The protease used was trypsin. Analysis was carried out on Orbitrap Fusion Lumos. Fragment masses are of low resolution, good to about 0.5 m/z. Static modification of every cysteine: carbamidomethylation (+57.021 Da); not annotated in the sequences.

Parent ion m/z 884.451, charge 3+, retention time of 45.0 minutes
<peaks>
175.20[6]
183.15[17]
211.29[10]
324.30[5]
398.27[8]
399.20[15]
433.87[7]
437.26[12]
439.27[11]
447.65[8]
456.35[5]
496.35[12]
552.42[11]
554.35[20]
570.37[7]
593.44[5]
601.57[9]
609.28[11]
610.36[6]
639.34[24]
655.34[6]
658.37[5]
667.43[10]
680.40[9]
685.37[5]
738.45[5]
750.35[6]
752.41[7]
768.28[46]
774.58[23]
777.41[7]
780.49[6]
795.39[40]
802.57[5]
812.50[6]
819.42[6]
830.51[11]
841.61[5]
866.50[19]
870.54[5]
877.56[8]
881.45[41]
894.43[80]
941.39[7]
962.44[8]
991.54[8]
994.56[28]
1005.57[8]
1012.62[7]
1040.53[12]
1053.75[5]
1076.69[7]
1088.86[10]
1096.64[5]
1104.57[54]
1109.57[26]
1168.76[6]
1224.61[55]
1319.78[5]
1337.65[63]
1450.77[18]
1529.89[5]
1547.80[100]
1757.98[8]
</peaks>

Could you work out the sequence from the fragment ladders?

A neutral mass of 2650.331 Da follows from the precursor at m/z 884.451 with charge 3+.

y ions: C-terminus first, starting mass water plus a proton (19.018):
y1 175.20: +156.18 = R
y3 437.26: +262.06 = possibly D + F, or D + M(+15.99), or M + M, or V + Y
y4 552.42: +115.16 = D
y5 639.34: +86.92 = S
y6 768.28: +128.94 = E
y7 881.45: +113.17 = L/I
y8 994.56: +113.11 = L/I
y9 1109.57: +115.01 = D
y10 1224.61: +115.04 = D
y11 1337.65: +113.04 = L/I
y12 1450.77: +113.12 = L/I
y13 1547.80: +97.03 = P
y15 1757.98: +210.18 = possibly L/I + P
The whole peptide (MH+) lies 893.36 above the last y ion, matching a stretch of undetermined residues

b series | from N-terminus | start H+ (1.007):
b? 399.20: +398.19 = a stretch of undetermined residues
b? 609.28: +210.08 = possibly L/I + P
b? 680.40: +71.12 = A
b? 795.39: +114.99 = D
b? 894.43: +99.04 = V
b? 991.54: +97.11 = P
b? 1104.57: +113.03 = L/I

Combined: [398.19 Da][210.08 Da]ADVPLPLLDDLLESD[262.06 Da]R. These steps give only the mass of each gap. L = Leu or Ile.

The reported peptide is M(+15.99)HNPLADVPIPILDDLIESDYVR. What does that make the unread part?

398.19: M(+15.99)HN, 398.137 by calculation
210.08: PL, 210.137 by calculation
262.06: YV, 262.132 by calculation
The peptide's calculated mass is 2650.331 Da.

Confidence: 0.99
Ions assigned: 175.20 y1; 437.26 y3; 552.42 y4; 639.34 y5; 768.28 y6; 881.45 y7; 994.56 y8; 1109.57 y9; 1224.61 y10; 1337.65 y11; 1450.77 y12; 1547.80 y13; 774.58 y13^2; 1757.98 y15; 399.20 b3; 609.28 b5; 680.40 b6; 795.39 b7; 398.27 b7^2; 894.43 b8; 447.65 b8^2; 991.54 b9; 1104.57 b10; 601.57 b11^2; 750.35 y6-H2O; 1529.89 y13-H2O; 870.54 y15-H2O^2; 777.41 b7-H2O; 866.50 a8; 496.35 b9^2 or b4; 610.36 b5 M+1